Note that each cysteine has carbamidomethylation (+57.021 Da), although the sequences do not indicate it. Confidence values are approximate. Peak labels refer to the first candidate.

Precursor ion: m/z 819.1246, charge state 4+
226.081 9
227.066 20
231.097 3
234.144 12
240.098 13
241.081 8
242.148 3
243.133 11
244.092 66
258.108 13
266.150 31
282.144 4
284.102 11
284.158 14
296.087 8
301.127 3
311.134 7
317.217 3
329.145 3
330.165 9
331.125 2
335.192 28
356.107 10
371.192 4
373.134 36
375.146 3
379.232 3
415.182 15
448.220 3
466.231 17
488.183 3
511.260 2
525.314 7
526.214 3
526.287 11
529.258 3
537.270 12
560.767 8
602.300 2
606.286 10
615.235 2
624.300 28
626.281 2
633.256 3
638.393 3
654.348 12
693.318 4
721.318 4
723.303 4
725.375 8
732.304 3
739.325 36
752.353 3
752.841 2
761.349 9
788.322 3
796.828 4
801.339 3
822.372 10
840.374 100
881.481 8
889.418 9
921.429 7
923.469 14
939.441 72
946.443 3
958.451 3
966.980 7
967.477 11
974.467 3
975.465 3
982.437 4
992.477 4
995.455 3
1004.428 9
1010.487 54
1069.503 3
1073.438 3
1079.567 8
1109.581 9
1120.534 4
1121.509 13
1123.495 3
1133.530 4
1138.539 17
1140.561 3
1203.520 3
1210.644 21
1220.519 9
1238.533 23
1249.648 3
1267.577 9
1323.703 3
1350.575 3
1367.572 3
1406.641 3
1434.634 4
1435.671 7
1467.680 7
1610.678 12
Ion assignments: y(2) +SK = 234.14; y(3) +T = 335.19; y(4) +M = 466.23; y(5) +A = 537.27; y(6) +S = 624.30; y(7) +D = 739.33; y(8) +T = 840.37; y(9) +V = 939.44; y(10) +A = 1010.49; y(11) +Q = 1138.54; y(12) +E = 1267.58; b(2) +DQ = 244.09; b(3) +E = 373.13; b(13) 2+ = 732.30; y(4)-H2O = 448.22; y(6)-H2O = 606.29; y(7)-H2O = 721.32; y(8)-H2O = 822.37; y(9)-H2O = 921.43; y(10)-H2O = 992.48; y(11)-H2O = 1120.53; y(11)-NH3 = 1121.51; y(11)-H2O 2+ = 560.77; b(2)-H2O = 226.08; b(2)-NH3 = 227.07; b(3)-NH3 = 356.11; b(14)-H2O 2+ = 796.83; b(20)-H2O 2+ = 1123.50; int(QE-H2O) = 240.10; int(LE) = 243.13; int(QE) = 258.11; int(PVS-H2O) = 266.15; int(PVS) = 284.16; int(EQA-H2O) = 311.13; int(EQA) = 329.15; int(SLE) = 330.17; int(QDS) = 331.13; int(LEQ) = 371.19; int(PTTD) = 415.18; int(PVSLE) = 526.29; int(PTTDMS) = 633.26; int(PVSLEQ) = 654.35
Peptide call: DQEPTTDMSKQDSFPVSLEQAVTDSAMTSK
Match confidence: 99%
Could also be: n/a
Elemental formula: C135H217N35O55S2
Monoisotopic mass: 3272.4701 Da
Error: -0.2 ppm
Bonds covered: 14 of 29
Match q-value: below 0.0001
Observed mass: 3272.469 Da
Stretches of unproven order: D1-Q2, P4-S13, F14-L18, S29-K30

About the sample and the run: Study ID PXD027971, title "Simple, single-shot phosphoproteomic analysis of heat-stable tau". The study covers Macaca mulatta and Rattus norvegicus. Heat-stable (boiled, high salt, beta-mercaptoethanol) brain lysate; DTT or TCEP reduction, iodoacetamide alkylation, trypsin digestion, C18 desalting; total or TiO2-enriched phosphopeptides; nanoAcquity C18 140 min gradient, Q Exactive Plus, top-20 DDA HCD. Experimental condition: material: dorsolateral prefrontal cortex; time: 25.3 years of age; age group: aged; extract: heat-stable fraction, total lysate (unenriched). The sample was digested using trypsin.